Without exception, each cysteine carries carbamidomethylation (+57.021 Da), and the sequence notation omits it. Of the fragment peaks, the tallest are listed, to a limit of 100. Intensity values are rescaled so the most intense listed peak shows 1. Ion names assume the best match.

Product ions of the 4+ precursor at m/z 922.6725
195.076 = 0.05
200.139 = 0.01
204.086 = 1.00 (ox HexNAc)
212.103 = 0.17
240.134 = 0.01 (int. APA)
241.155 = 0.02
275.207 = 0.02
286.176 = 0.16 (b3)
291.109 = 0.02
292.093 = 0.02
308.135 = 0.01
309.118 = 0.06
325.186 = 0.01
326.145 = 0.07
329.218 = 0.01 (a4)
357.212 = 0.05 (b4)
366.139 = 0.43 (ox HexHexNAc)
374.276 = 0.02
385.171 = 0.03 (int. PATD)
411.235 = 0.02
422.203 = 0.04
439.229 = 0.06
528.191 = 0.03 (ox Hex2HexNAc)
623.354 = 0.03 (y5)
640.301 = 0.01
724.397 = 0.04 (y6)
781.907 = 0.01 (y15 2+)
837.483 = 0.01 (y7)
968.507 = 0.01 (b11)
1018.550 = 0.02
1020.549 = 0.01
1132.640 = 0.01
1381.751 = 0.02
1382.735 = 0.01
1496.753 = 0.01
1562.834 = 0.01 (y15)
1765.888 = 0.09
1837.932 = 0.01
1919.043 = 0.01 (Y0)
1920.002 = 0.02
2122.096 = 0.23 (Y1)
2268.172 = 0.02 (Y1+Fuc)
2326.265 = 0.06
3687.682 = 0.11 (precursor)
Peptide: SVVAPATDGGLN[+1768.6395]LTSTFLR - fairly high, 90%
Modifications: an N-glycan of composition HexNAc4Hex5Fuc1 on N12 | Elemental formula: C152H251N27O77 | Organism: Homo sapiens | Order not shown by the fragments: S1-V3, P5-L11, S15-R19

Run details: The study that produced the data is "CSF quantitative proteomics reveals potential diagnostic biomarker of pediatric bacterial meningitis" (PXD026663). Sample origin: Homo sapiens. The sample: material: cerebrospinal fluid. Digested with trypsin. The instrument used was Q Exactive. Fragments with a clear isotope pattern were recalculated as singly charged ions.